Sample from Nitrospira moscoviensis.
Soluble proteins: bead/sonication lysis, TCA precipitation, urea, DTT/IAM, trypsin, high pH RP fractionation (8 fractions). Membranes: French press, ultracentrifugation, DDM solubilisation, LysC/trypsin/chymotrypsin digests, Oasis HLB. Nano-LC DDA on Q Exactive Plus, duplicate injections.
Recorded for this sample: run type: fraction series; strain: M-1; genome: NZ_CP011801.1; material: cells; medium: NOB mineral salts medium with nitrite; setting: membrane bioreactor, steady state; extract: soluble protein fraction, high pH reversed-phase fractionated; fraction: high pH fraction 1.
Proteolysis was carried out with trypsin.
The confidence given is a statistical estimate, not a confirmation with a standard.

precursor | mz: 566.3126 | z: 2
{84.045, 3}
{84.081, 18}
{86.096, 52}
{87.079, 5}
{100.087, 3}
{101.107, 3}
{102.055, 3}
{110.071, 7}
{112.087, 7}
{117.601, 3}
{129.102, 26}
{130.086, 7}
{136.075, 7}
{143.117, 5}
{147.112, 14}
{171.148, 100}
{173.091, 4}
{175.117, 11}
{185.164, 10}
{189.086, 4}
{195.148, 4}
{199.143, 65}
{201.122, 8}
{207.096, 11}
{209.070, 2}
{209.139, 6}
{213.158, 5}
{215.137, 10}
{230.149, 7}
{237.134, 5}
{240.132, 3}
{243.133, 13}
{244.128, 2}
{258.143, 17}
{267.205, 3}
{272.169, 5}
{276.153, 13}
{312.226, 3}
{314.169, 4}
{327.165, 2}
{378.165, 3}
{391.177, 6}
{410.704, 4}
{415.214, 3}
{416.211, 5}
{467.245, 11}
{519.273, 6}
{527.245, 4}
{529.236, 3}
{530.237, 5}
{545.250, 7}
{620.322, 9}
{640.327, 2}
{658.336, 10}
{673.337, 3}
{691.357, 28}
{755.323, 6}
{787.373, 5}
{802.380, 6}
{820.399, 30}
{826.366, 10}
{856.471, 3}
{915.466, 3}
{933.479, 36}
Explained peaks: 147.11 = y1, 276.15 = y2, 391.18 = y3, 519.27 = y4, 620.32 = y5, 691.36 = y6, 820.40 = y7, 410.70 = y7^2, 933.48 = y8, 467.25 = y8^2, 199.14 = b2, 312.23 = b3, 856.47 = b8, 129.10 = y1-18, 130.09 = y1-17, 258.14 = y2-18, 915.47 = y8-18, 171.15 = a2, 173.09 = int AT, 185.16 = int VI-28, 213.16 = int VI, 215.14 = int IE-28, 230.15 = int TK, 243.13 = int IE, 244.13 = int KD, 314.17 = int IEA, 415.21 = int IEAT, 416.21 = int ATKD, 84.05 = imm E-18, 84.08 = imm K-17, 86.10 = imm L/I, 101.11 = imm K, 102.06 = imm E
Peptide: VVIEATKDEK, probability 0.99
Calculated monoisotopic mass: 1130.6183 Da | Error: -6.8 ppm | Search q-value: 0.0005 | Residues whose order the peaks leave open: none